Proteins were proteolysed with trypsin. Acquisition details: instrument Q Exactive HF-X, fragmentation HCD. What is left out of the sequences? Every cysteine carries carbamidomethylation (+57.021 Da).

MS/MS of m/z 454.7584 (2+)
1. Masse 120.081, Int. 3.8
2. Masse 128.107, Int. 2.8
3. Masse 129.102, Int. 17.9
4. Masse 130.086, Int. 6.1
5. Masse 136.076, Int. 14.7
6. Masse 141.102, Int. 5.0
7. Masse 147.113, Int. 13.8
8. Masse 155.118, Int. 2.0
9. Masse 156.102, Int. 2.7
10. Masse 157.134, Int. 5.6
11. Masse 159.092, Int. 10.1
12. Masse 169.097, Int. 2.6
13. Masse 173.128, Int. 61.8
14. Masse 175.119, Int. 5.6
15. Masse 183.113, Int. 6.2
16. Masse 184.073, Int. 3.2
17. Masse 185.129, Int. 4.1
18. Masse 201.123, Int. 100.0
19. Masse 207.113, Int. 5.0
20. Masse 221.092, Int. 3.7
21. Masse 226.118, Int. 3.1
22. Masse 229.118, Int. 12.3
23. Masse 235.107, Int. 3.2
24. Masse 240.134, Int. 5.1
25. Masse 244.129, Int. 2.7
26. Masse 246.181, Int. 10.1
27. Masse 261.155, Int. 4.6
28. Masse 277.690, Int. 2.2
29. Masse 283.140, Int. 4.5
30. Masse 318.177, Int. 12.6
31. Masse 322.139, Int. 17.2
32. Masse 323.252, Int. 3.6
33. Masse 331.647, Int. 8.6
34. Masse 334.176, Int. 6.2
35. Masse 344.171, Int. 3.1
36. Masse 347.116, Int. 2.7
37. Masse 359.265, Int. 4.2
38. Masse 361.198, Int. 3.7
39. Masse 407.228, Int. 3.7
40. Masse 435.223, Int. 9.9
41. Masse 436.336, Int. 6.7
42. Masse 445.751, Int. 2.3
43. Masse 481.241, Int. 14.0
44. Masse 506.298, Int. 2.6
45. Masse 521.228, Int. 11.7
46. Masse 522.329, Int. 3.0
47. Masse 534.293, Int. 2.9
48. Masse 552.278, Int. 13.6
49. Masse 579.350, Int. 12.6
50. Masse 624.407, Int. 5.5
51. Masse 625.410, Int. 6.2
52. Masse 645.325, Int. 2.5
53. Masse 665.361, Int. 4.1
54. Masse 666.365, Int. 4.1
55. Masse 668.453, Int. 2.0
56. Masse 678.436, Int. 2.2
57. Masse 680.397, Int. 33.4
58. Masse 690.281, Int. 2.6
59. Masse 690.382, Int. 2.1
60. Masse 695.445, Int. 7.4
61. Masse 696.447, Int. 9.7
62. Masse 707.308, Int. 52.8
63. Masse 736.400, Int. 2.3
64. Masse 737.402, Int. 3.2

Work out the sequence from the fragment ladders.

With a charge of 2+, the precursor at m/z 454.7584 amounts to 907.502 Da as a neutral molecule.

y series, C-terminal end first, starting from the mass of water plus a proton (19.018):
y1 147.113: +128.095 = K
y2 246.181: +99.068 = V
y3 359.265: +113.084 = L/I
y4 522.329: +163.064 = Y
y5 579.350: +57.021 = G
y6 680.397: +101.047 = T
From: last y ion; to: whole peptide (MH+); difference: 228.11 = maybe D + L/I, or E + V, or M + P; order not shown

These singly charged ions give only part of the sequence: <gap 228.11>TGYLVK. Each L may be isoleucine.

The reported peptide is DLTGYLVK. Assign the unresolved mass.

228.11 = DL (calculated 228.111)
Its calculated mass is 907.501 Da, and the precursor gives 907.502.

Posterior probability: 99%
Assigned peaks: a_2 (201.12), y_6 (680.40), y_1-H2O (129.10), int. TGY (322.14), imm. Y (136.08), y_1 (147.11), y_5 (579.35), b_2 (229.12), y_2 (246.18), int. LTGY (435.22), int. GYL (334.18), y_1-NH3 (130.09), y_3 (359.27), y_4 (522.33), b_6-H2O (645.33), p-H2O++ (445.75)